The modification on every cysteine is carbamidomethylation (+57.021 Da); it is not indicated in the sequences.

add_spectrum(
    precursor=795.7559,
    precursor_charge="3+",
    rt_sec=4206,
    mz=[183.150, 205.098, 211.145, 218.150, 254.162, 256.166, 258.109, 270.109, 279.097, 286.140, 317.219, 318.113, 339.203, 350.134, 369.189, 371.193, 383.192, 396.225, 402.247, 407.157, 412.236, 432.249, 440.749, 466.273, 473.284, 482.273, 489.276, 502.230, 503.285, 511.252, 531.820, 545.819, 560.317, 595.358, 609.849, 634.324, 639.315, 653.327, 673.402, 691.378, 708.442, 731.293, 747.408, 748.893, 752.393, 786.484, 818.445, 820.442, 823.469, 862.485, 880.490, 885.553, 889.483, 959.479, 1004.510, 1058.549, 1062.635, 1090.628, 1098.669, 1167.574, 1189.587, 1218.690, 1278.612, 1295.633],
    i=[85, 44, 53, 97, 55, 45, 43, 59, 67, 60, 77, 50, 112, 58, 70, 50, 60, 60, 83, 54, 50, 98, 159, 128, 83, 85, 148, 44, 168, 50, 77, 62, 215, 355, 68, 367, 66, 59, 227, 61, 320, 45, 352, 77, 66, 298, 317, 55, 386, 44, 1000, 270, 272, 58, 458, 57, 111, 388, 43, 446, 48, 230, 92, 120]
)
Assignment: RPDLIIDGPLQYDAAIMADVAK - 0.99
Calculated mass: 2384.2410 Da; Precursor mass error: +2.0 ppm; Bonds covered: 19 of 21; Taxon: Photorhabdus laumondii; Residues the ladder does not order: R1-P2, A21-K22
Matched peaks: PL-CO internal = 183.150, PL internal = 211.145, y2 = 218.150, b2 = 254.162, AAI internal = 256.166, DAA internal = 258.109, DGP internal = 270.109, YD internal = 279.097, IDG internal = 286.140, y3 = 317.219, MAD internal = 318.113, PLQ internal = 339.203, YDA internal = 350.134, b3 = 369.189, DAAI internal = 371.193, IDGP internal = 383.192, GPLQ internal = 396.225, QYD internal = 407.157, b7^2 = 412.236, y4 = 432.249, b8^2 = 440.749, b4 = 482.273, b9^2 = 489.276, y5 = 503.285, b10^2 = 545.819, b5 = 595.358, b11^2 = 609.849, y6 = 634.324, y12-H2O^2 = 639.315, b12^2 = 691.378, b6 = 708.442, y7 = 747.408, b13^2 = 748.893, y8 = 818.445, b7 = 823.469, b8-H2O = 862.485, b8 = 880.490, y9 = 889.483, y10 = 1004.510, a10 = 1062.635, b10 = 1090.628, y11 = 1167.574, b11 = 1218.690, y12-NH3 = 1278.612, y12 = 1295.633
Looks chimeric with: GFAGEDATPALEGANVVLISAGVAR, 3+, precursor 795.75. Ions: b2 = 205.098, y4 = 402.247, y5 = 473.284, y6 = 560.317, y7 = 673.402, y8 = 786.484, y9 = 885.553, y11 = 1098.669

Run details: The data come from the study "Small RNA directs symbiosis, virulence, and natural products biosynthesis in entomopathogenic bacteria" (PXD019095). Sample origin: Photorhabdus laumondii. Digestion enzyme: trypsin. Instrument: Q Exactive.